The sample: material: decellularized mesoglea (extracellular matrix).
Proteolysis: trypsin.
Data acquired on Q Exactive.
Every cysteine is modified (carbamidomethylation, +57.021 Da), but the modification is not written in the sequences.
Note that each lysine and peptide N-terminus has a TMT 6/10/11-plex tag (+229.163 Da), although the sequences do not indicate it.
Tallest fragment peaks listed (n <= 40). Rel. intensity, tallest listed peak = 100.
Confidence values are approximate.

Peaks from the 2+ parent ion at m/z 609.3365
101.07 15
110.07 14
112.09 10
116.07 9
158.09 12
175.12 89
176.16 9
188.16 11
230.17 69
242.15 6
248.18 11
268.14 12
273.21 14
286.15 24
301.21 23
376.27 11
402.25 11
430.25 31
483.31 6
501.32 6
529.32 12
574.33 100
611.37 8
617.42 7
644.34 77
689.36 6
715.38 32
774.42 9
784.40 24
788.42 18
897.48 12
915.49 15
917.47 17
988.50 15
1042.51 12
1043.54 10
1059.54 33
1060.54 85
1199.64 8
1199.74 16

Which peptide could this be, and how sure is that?
AEVDASIQR (99%)

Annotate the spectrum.
Imm-Q 101.07, Imm-R-NH3 112.09, y1-NH3 158.09, y1 175.12, tag ion 230.17, int IQ 242.15, a1 273.21, y2-NH3 286.15, b1 301.21, a2 402.25, b2 430.25, a3 501.32, b3 529.32, y5 574.33, b4 644.34, y6 689.36, b5 715.38, b6-H2O 784.40, y7 788.42, b7-H2O 897.48, b7 915.49, y8 917.47

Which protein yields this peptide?
Aldehyde dehydrogenase domain-containing protein (NEMVEDRAFT_v1g235302, A7SDD6), residues 662 to 670.